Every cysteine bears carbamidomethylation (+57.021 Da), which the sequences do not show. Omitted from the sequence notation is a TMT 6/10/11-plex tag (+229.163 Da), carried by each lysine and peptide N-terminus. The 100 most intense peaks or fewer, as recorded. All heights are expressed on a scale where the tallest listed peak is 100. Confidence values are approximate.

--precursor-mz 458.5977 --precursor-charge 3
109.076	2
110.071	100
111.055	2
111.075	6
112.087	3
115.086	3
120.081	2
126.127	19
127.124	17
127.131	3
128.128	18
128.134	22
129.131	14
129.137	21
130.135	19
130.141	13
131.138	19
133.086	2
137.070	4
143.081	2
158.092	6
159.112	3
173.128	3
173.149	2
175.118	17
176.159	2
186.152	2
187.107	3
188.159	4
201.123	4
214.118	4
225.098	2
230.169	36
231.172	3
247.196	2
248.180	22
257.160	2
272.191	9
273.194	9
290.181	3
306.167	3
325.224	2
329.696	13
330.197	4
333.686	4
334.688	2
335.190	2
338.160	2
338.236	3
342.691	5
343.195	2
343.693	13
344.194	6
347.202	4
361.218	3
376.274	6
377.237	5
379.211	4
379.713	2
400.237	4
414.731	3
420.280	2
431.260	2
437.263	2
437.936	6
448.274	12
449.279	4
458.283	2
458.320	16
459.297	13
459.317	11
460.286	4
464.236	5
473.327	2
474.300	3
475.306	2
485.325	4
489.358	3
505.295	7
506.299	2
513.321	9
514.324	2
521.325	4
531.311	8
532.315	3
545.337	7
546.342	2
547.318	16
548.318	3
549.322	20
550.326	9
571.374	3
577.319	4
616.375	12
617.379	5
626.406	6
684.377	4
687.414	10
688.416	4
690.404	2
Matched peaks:
175.118  y1 +R
361.218  y3 +SV
474.300  y4 +L
545.337  y5 +A
616.375  y6 +A
687.414  y7 +A
377.237  b1 +F
448.274  b2 +A
549.322  b3 +T
343.693  b4(2+) +H
379.211  b5(2+) +A
414.731  b6(2+) +A
158.092  y1-17
257.160  y2-17
531.311  b3-18
420.280  a2
521.325  a3
115.086  internal-AA-28
143.081  internal-AA
159.112  internal-SV-28
173.128  internal-LS-28
187.107  internal-SV
201.123  internal-LS
214.118  internal-AAA
343.195  internal-AALS
110.071  immonium H
112.087  immonium R-17
120.081  immonium F
230.169  whole tag
126.127  tag reporter
127.124  tag reporter
127.131  tag reporter
128.128  tag reporter
128.134  tag reporter
129.131  tag reporter
129.137  tag reporter
130.135  tag reporter
130.141  tag reporter
131.138  tag reporter
111.075  immonium H iso1
231.172  whole tag iso1
344.194  b4(2+) iso1
379.713  b5(2+) iso1
449.279  b2 iso1
532.315  b3-18 iso1
546.342  y5 iso1
550.326  b3 iso1
617.379  y6 iso1
688.416  y7 iso1
Possible sequences:
#1 FATHAAALSVR selected as M+1, 0.90
Formula: C59[13C]4H102N17[15N]O16
Calculated mass: 1371.7826 Da
Explained intensity: 66%
Bond coverage: 9 of 10
Order not shown by the fragments: S9-V10
Likely co-fragmented peptide: M(ox)SLIHSIATR [z=3] - y3 347.202, y4 460.286, b2 464.236, y5 547.318, b3 577.319, y6 684.377, b4 690.404

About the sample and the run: The sample originates from Mus musculus. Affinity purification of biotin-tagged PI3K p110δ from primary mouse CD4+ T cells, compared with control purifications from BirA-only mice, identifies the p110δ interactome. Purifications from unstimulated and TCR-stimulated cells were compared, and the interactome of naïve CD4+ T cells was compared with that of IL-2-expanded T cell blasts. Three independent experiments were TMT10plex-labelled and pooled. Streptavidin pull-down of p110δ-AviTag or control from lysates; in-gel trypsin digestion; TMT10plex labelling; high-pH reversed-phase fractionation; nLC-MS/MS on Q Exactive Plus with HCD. The sample: material: CD4+ T cell blasts; extract: streptavidin affinity purification; mixed: p110δ-AviTag vs control pull-down, unstimulated vs TCR-stimulated. The digest was prepared with trypsin. How were the spectra acquired? On Q Exactive Plus, using HCD.